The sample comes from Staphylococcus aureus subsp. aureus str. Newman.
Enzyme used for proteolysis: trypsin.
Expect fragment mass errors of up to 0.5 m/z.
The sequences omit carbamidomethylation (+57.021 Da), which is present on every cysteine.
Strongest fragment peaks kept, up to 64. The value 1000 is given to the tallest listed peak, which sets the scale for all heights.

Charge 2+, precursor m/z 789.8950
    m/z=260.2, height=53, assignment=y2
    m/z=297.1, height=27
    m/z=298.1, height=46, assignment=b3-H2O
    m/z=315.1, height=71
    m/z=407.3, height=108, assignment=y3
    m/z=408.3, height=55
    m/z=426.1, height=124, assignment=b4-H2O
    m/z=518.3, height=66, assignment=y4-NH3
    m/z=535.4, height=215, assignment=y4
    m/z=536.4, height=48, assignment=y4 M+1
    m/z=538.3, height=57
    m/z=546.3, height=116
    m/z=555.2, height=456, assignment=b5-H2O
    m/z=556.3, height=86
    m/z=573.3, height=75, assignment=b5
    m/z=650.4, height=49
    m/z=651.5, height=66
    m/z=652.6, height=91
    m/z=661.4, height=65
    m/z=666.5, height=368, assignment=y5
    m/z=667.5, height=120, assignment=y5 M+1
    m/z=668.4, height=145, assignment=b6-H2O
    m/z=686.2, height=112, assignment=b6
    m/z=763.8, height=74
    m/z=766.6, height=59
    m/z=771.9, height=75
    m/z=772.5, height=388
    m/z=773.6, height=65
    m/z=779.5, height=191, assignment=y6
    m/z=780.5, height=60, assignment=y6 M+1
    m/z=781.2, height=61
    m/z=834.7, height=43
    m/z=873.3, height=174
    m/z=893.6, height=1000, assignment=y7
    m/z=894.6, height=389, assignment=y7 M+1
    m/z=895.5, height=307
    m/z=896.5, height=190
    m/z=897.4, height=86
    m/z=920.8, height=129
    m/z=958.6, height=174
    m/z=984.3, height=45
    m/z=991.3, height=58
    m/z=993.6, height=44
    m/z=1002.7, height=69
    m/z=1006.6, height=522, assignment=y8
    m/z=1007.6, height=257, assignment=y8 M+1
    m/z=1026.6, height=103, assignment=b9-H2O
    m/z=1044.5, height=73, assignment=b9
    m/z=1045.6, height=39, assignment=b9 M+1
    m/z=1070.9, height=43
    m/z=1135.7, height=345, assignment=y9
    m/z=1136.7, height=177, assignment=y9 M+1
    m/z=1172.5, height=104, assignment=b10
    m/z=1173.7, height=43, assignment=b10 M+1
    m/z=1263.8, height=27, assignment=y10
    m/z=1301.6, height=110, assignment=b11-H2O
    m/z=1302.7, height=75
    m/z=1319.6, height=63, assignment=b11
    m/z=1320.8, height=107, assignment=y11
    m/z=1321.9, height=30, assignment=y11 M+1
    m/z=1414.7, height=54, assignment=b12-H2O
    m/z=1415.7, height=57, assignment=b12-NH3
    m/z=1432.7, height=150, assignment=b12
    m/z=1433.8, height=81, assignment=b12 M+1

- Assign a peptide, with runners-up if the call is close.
  EEGQEINLMQFIK [almost certain, 99%]

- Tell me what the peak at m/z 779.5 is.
  m/z 779.5 is due to y6, that is, the last 6 residues (LMQFIK), charge 1+.

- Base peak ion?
  That's y7 at m/z 893.6, in other words the last 7 residues (NLMQFIK), charge 1+.